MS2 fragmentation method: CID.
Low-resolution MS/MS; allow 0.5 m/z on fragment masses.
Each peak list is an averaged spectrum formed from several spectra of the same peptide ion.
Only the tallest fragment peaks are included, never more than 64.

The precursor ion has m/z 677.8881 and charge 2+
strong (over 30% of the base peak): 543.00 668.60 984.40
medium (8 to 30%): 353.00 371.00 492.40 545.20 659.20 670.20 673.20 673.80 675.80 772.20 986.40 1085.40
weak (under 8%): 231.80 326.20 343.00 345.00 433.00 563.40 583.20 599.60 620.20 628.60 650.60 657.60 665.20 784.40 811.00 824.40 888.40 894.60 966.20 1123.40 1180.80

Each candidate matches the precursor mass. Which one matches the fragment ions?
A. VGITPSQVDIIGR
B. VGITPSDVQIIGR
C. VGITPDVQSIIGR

Candidate C, VGITPDVQSIIGR.

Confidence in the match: 99%
Ions assigned: 231.80 y2, 343.00 a4, 345.00 y3, 353.00 b4-H2O, 371.00 b4, 492.40 y9²⁺, 543.00 y10²⁺, 545.20 y5, 583.20 b6, 599.60 y11²⁺, 665.20 b7-NH3, 668.60 precursor-H2O²⁺, 673.20 y6, 772.20 y7, 984.40 y9, 1085.40 y10, 1123.40 b11